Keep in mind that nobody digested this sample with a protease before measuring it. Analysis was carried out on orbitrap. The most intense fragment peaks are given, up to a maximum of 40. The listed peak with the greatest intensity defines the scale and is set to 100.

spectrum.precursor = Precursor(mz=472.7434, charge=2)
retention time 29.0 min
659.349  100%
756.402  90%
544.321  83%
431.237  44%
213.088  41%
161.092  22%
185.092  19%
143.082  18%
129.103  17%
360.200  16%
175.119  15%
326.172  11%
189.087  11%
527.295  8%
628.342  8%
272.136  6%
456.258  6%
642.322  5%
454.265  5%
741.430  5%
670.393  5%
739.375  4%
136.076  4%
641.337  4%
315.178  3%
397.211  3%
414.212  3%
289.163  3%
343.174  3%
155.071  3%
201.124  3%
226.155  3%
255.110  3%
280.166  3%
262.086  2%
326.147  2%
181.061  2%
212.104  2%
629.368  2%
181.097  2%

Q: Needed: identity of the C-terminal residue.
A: Arginine, written R.

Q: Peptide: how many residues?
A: Residue count: 9.

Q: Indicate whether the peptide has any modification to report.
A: No, nothing to report.

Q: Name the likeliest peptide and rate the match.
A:
* STPDLAANR (confidence 0.99)

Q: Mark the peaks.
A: y6 (659.349), y7 (756.402), y5 (544.321), y4 (431.237), internal PD (213.088), a2 (161.092), internal PD-CO (185.092), internal AA (143.082), y3 (360.200), y1 (175.119), internal PDL (326.172), b2 (189.087), y5-NH3 (527.295), y2-NH3 (272.136), y6-NH3 (642.322), y7-NH3 (739.375), y6-H2O (641.337), internal PDLA (397.211), y4-NH3 (414.212), y2 (289.163), y3-NH3 (343.174)

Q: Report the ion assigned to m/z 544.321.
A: The m/z 544.321 peak is y5, meaning the last 5 residues (LAANR), charge 1+.